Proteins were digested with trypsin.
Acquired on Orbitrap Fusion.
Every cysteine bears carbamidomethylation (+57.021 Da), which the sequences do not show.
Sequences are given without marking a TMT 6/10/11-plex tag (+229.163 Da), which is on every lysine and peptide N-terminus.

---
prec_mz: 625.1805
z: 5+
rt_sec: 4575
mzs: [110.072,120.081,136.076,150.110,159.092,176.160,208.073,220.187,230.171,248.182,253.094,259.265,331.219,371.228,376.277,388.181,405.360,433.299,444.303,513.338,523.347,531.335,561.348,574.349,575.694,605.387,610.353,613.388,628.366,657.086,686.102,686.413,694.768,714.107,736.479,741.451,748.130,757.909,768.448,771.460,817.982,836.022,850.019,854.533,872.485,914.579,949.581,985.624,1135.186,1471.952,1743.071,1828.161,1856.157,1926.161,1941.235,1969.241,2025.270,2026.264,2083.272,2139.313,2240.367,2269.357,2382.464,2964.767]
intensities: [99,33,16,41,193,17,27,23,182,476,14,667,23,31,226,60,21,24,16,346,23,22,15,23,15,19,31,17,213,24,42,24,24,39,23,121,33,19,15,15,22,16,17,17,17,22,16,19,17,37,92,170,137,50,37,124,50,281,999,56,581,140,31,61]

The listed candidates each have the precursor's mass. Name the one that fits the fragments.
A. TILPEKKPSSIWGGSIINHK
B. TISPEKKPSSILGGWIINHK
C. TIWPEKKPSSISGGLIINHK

Choose B, TISPEKKPSSILGGWIINHK. Matched ions (b and y): 7 for A, 16 for B and 7 for C.

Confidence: 99%
Fragment annotation:
376.28 → y1+
513.34 → y2+
331.22 → b1+
444.30 → b2+
531.34 → b3+
1471.95 → b7+
736.48 → b7++
1743.07 → b10+
1856.16 → b11+
1969.24 → b12+
657.09 → b12+++
2026.26 → b13+
2083.27 → b14+
2269.36 → b15+
1135.19 → b15++
2382.46 → b16+
610.35 → y3-NH3+
768.45 → y12-H2O++
1828.16 → a11+
1941.24 → a12+
371.23 → internal SILG
110.07 → Imm-H
159.09 → Imm-W
230.17 → cleaved tag